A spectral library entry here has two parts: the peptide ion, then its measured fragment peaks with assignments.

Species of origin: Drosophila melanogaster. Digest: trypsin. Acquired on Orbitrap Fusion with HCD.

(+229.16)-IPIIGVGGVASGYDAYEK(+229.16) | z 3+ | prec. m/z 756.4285
136.076 228 immonium Y
157.097 49 int(GV)
159.076 28 int(AS)
183.149 35 int(PI-CO)
186.124 40
193.097 50 int(GY-CO)
198.087 27
211.144 35 int(PI)
214.118 115 int(GVG)
221.092 29 int(GY)
230.170 360 cleaved tag
271.140 54 int(GVGG)
279.097 71 int(YD)
285.155 25 int(GGVA)
308.124 29 int(SGY)
315.259 140 a1
333.741 53
336.119 72 int(GYD)
342.213 25
343.254 440 b1
350.134 36 int(YDA)
362.251 231
376.275 542 y1
381.249 33 int(PIIG)
411.786 189
423.150 56 int(SGYD)
440.295 276
468.807 141
476.177 43
487.307 60 y2-H2O
494.188 54
495.339 22
505.318 599 y2
518.341 36
525.396 68 a3
553.391 450 b3
594.360 40
638.480 53 a4
666.474 396 b4
668.381 576 y3
684.423 32
701.439 35
722.493 29
723.496 999 b5
739.418 515 y4
794.569 78 a6
822.565 275 b6
836.435 25 y5-H2O
854.445 439 y5
879.586 178 b7
908.612 26 a8
935.605 25
936.607 887 b8
1007.681 66 a9
1017.508 169 y6
1035.675 159 b9
1074.529 266 y7
1106.712 89 b10
1143.552 24 y8-H2O
1161.561 256 y8
1193.743 24 b11
1214.587 34 y9-H2O
1232.598 167 y9
1250.765 32 b12
P(correct): 99%

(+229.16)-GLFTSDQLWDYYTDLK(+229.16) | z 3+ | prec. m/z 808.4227
120.081 48 immonium F
132.081 76
133.061 43
136.076 449 immonium Y
159.091 666 immonium W
175.107 69
203.066 66 int(SD)
227.102 57
230.170 385 cleaved tag
244.092 116 int(DQ)
246.144 90
251.102 82 int(DY-CO)
279.097 45 int(DY)
285.086 169
287.191 69 b1
298.139 49
299.138 89
302.113 183 int(WD)
324.699 83
331.124 54 int(SDQ)
350.204 80
359.209 56
372.280 70 a2
376.275 666 y1
400.275 279 b2
415.197 76 int(LWD)
417.224 48
447.311 46
489.359 825 y2
499.343 44
519.348 56 a3
546.298 40
547.343 502 b3
570.380 76
604.385 446 y3
620.395 49 a4
630.380 70 b4-H2O
639.338 78
641.417 146
648.390 363 b4
705.433 754 y4
717.411 65 b5-H2O
735.422 233 b5
777.470 51
812.988 48
813.490 96
837.538 107
850.449 773 b6
867.476 130
868.497 396 y5
897.034 45
897.536 63
946.568 40
947.069 109
950.513 182 a7
978.507 999 b7
1031.559 161 y6
1063.597 108 a8
1091.591 465 b8
1146.584 185 y7
1332.661 45 y8
1333.666 61 y8 M+1
1392.695 149 b10
1393.698 155 b10 M+1
P(correct): 99%

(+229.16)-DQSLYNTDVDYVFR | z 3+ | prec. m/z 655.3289
120.081 151 immonium F
136.076 796 immonium Y
158.092 49 y1-NH3
169.097 50
171.077 43
175.119 269 y1
187.108 50 int(DV-CO)
190.097 46
198.087 42 int(QS-H2O)
215.102 47 int(DV)
216.098 67 int(QS)
217.082 50 int(TD)
229.154 139
230.170 414 cleaved tag
248.180 78
251.102 62 int(DY-CO)
271.642 49
273.212 52
278.113 69 int(YN)
279.097 71 int(DY)
281.088 54
298.139 55
305.160 139 y2-NH3
313.114 47
322.187 114 y2
330.129 52 int(DVD)
343.254 70
345.197 213 b1
376.275 321
378.166 78 int(VDY)
395.192 71
421.256 105 y3
445.260 65 a2
473.255 288 b2
473.327 45
477.322 53
489.359 64
490.319 50
532.292 204 a3
542.277 270 b3-H2O
560.287 999 b3
578.370 62
584.319 530 y4
586.412 95
591.370 67
627.367 48
645.376 341 a4
659.392 75
668.344 53
673.371 776 b4
699.345 385 y5
773.435 218
798.414 292 y6
808.439 103 a5
836.435 250 b5
913.441 205 y7
920.504 47
950.477 77 b6
951.462 108
1014.489 123 y8
1110.518 51 y9-H2O
1111.511 92 y9-NH3
1128.530 99 y9
1129.533 102 y9 M+1
P(correct): 90%

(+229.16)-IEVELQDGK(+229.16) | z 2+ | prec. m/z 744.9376
173.150 38
175.156 23
176.160 48
186.153 39
188.160 52
201.123 18 int(EV-CO)
229.118 20 int(EV)
229.167 28
229.186 15
230.170 999 cleaved tag
248.181 18
273.212 34
313.244 14
315.259 301 a1
342.270 15
343.254 335 b1
358.161 24 int(EVE)
376.276 149 y1
432.293 23
433.297 925 y2
444.302 125 a2
471.294 17
472.297 637 b2
490.319 17
543.370 94 a3
548.324 214 y3
571.365 240 b3
573.345 17
601.340 58
612.761 15
618.761 15
634.349 17
658.373 24 y4-H2O
659.355 54 y4-NH3
672.378 26
672.413 96 a4
676.383 191 y4
700.408 531 b4
729.398 23
732.446 14
735.933 48 prec-H2O++
785.498 41 a5
786.420 56
789.467 217 y5
813.492 195 b5
830.519 36
845.529 14
857.457 28
900.499 35 y6-H2O
913.556 28 a6
918.510 160 y6
941.551 113 b6
1017.578 131 y7
1056.578 298 b7
1113.600 26 b8
1128.610 34 y8-H2O
1131.609 36
1146.621 157 y8
1259.705 60
1313.725 37
1316.730 36
1330.742 92
1331.742 213
1333.749 222
P(correct): 99%